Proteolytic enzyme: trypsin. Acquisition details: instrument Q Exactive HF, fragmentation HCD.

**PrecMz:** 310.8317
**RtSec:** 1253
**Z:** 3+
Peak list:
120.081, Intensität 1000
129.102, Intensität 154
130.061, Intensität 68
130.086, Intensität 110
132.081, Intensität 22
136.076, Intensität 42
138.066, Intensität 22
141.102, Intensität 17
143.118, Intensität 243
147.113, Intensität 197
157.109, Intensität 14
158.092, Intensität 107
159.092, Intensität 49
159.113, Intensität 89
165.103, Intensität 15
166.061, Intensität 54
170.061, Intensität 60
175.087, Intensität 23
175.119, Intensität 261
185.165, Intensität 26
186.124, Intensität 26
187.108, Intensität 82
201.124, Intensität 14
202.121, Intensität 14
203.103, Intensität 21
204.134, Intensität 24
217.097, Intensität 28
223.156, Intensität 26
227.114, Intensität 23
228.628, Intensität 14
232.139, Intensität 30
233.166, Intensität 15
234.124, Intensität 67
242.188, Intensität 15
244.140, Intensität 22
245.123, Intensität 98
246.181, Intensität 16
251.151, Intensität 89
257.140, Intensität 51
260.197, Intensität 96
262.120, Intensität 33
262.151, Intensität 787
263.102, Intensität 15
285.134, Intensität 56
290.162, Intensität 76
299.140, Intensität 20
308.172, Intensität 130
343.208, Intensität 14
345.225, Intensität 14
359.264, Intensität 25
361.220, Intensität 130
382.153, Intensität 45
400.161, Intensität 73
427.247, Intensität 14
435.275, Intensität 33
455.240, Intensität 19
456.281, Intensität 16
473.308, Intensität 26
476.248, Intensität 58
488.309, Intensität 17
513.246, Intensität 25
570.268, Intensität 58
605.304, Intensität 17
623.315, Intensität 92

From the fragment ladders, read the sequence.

At charge 3+, a precursor m/z of 310.8317 gives a neutral mass of 929.473 Da.

y series, read from the C-terminus, beginning at water plus a proton (19.018):
y1 175.119: +156.101 = R
y2 262.151: +87.032 = S
y3 361.220: +99.069 = V
y4 476.248: +115.028 = D
y5 623.315: +147.067 = F
Whole peptide (MH+) minus the last y ion: 307.17 = an unassigned stretch

b-ion series, N-terminus onward, starting at 1.007 (a proton):
b(n) 308.172: +307.165 = an unassigned stretch
b(n) 455.240: +147.068 = F
b(n) 570.268: +115.028 = D
Between the last b ion and the whole peptide (MH+ - H2O): 342.20 = an unassigned stretch

That gives <307.165>FDVSR; these steps do not settle the rest.

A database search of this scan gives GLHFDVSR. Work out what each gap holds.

307.165 Da is GLH, whose residues add up to 307.164.
Its calculated mass is 929.472 Da, and the precursor gives 929.473.

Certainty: secure, 99%
Ions assigned: imm. F (120.081) | a2 (143.118) | y1-H2O (157.109) | y1-NH3 (158.092) | internal VS-CO (159.113) | y1 (175.119) | internal VS (187.108) | internal LH-CO (223.156) | y2-H2O (244.140) | y2-NH3 (245.123) | internal LH (251.151) | internal HF-CO (257.140) | y2 (262.151) | internal FD (263.102) | internal HF (285.134) | b3-H2O (290.162) | b3 (308.172) | y3-H2O (343.208) | y3 (361.220) | internal HFD (400.161) | a4 (427.247) | b4 (455.240) | y4 (476.248) | internal LHFD (513.246) | b5 (570.268) | y5-H2O (605.304) | y5 (623.315)